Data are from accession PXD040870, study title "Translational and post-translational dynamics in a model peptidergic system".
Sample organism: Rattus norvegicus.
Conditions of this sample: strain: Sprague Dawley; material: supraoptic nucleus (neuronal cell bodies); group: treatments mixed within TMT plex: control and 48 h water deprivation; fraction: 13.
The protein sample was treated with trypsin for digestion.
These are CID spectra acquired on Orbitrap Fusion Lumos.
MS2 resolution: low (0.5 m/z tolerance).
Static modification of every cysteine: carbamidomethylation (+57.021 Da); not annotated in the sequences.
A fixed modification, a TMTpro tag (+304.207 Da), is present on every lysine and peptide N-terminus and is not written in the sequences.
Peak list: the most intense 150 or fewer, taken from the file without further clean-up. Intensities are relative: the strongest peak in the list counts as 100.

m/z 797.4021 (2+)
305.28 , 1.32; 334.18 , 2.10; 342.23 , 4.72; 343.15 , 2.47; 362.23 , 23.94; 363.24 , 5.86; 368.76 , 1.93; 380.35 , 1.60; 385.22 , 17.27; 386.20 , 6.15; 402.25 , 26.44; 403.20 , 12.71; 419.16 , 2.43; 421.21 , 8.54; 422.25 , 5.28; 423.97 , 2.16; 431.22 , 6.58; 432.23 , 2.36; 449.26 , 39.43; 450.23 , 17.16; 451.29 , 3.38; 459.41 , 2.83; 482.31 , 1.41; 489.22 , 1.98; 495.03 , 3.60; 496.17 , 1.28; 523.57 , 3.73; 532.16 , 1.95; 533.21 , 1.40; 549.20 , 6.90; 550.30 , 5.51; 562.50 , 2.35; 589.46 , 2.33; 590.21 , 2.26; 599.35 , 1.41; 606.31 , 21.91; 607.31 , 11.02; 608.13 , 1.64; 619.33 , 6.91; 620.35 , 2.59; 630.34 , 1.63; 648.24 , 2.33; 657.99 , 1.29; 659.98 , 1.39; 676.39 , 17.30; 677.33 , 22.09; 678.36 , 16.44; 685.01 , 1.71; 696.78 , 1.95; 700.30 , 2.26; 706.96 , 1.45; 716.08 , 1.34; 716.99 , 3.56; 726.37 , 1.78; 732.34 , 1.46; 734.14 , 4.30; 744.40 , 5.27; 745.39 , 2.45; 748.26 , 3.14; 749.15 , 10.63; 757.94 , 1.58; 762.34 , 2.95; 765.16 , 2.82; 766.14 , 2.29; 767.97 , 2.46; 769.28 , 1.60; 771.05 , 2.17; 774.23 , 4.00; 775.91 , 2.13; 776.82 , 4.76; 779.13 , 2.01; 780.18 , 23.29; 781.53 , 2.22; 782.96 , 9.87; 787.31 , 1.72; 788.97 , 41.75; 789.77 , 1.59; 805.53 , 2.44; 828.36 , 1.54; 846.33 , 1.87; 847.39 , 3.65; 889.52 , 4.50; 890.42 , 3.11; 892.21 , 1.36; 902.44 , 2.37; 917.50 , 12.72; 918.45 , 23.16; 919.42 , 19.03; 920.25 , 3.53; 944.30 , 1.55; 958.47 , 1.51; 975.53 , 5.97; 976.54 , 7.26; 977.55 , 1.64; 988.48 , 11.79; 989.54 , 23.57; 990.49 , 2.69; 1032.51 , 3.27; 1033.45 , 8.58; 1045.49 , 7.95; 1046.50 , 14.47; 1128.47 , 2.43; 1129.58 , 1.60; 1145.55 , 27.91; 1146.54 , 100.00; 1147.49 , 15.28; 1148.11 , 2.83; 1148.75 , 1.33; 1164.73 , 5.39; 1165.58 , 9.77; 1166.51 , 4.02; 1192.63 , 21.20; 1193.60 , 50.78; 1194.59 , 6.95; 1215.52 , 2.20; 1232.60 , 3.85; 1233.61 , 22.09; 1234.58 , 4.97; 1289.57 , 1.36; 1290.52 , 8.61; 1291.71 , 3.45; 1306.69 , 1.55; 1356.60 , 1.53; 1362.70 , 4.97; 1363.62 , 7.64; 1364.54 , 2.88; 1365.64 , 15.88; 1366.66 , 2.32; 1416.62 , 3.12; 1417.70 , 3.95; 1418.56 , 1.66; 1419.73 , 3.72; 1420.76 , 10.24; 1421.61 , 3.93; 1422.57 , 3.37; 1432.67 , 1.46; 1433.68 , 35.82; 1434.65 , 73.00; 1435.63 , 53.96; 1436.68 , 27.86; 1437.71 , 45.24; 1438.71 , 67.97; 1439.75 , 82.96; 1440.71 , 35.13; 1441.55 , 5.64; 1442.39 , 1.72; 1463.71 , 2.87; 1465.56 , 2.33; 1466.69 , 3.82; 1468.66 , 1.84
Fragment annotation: 334.18 [a1+] | 362.23 [b1+] | 363.24 [b1+ iso1] | 385.22 [y4-NH3+] | 386.20 [y4-NH3+ iso1] | 402.25 [y4+] | 421.21 [a2+] | 431.22 [b2-H2O+] | 432.23 [b2-H2O+ iso1] | 449.26 [b2+] | 549.20 [y5+] | 606.31 [y6+] | 607.31 [y6+ iso1] | 619.33 [b4+] | 620.35 [b4+ iso1] | 676.39 [b5+] | 677.33 [y7+] | 889.52 [a8+] | 917.50 [b8+] | 918.45 [y10+] | 975.53 [y11+] | 988.48 [b9+] | 1032.51 [y12+] | 1045.49 [b10+] | 1128.47 [y13-NH3+] | 1129.58 [y13-NH3+ iso1] | 1145.55 [y13+] | 1192.63 [b11+] | 1215.52 [y14-NH3+] | 1232.60 [y14+] | 1362.70 [b13+] | 1419.73 [b14+]
Hits:
1. GSP[+15.9949]GGP[+15.9949]GAAGFP[+15.9949]GGR (75%)
Precursor neutral mass: 1592.790 Da